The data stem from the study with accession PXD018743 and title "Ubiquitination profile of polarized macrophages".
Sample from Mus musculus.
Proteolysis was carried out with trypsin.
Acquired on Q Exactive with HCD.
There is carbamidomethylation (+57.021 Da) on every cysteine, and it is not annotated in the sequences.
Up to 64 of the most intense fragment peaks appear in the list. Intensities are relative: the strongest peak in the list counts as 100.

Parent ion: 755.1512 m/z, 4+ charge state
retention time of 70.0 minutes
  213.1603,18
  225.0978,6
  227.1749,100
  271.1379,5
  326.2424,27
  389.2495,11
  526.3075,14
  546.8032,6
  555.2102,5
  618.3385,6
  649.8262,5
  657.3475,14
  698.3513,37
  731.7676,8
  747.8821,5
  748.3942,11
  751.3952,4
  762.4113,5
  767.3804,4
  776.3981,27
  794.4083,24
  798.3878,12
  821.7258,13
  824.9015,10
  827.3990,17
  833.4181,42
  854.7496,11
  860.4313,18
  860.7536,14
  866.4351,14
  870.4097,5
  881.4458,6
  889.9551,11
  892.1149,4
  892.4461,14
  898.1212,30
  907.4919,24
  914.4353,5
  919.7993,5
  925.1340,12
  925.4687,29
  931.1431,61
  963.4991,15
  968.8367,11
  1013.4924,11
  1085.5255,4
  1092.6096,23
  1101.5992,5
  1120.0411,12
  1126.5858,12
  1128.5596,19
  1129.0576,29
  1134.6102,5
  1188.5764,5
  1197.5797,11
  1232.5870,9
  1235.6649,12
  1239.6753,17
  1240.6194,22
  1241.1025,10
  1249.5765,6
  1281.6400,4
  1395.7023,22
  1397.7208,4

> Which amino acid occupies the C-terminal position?
K, lysine.

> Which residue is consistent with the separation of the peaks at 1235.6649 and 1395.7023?
That is a gap of 160.0374, so it matches cysteine (C) with carbamidomethylation (residue mass 160.0306).

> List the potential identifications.
ILVLVSHSQDFLNGVCTNIIHMHNKK
Probability: 0.99

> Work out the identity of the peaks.
213.1603: int. LV
225.0978: int. SH
227.1749: b2
271.1379: int. NGV
326.2424: b3
389.2495: y3
526.3075: y4
546.8032: b10^2+
618.3385: y10^2+
657.3475: y5
698.3513: y11^2+
747.8821: y12^2+
762.4113: b14^2+
767.3804: y13-H2O^2+
776.3981: y13^2+
794.4083: y6
798.3878: y20^3+
824.9015: y14-NH3^2+
827.3990: y21^3+
833.4181: y14^2+
860.4313: y22^3+
881.4458: y15-NH3^2+
889.9551: y15^2+
898.1212: y23^3+
907.4919: y7
931.1431: y24^3+
963.4991: y16^2+
968.8367: y25^3+
1092.6096: b10
1120.0411: y19-NH3^2+
1128.5596: y19^2+
1129.0576: y19^2+ isotope
1134.6102: y9
1188.5764: y20-NH3^2+
1235.6649: y10
1239.6753: b11
1240.6194: y21^2+
1281.6400: y22-NH3^2+
1395.7023: y11